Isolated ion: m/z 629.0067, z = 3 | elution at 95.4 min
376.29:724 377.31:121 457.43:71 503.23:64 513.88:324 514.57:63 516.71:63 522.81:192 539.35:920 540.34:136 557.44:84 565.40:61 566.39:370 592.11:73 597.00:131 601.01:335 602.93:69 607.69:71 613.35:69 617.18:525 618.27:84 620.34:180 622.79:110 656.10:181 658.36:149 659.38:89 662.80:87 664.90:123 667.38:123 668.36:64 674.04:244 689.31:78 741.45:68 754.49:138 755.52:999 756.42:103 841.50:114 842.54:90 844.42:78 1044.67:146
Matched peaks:
m/z 376.29: y1
m/z 377.31: y1 M+1
m/z 457.43: b7-18^2
m/z 513.88: b8-18^2
m/z 522.81: b8^2
m/z 539.35: y2
m/z 540.34: y2 M+1
m/z 557.44: b9-18^2
m/z 566.39: b9^2
m/z 601.01: b10-18^2
m/z 658.36: b4
m/z 664.90: b11-18^2
m/z 667.38: y3
m/z 668.36: y3 M+1
m/z 674.04: b11^2
m/z 754.49: y4
m/z 755.52: b12^2
m/z 841.50: y5
m/z 844.42: b6
m/z 1044.67: b8
First choice: (+229.16)-NNSIGESLSSQYK(+229.16) - firm, 99%
Formula: C75[13C]8H135N19[15N]2O28; Calculated mass: 1883.9995 Da; Matched intensity: 71%; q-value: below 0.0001; Protein match: Transmembrane protein 200A (TMEM200A, Q86VY9); Location: 348-360; Taxon: Homo sapiens; Observed mass: 1883.998 Da

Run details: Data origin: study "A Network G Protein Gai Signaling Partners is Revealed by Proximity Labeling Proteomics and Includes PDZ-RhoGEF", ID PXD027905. Taxonomy: Homo sapiens. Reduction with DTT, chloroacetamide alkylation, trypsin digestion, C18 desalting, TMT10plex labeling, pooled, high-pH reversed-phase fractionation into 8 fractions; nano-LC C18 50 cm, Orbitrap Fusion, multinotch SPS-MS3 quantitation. Proteins were cut into peptides with trypsin. Instrument = Orbitrap Fusion; fragmentation = CID. Fragments were measured at unit resolution, so match them within 0.5 m/z.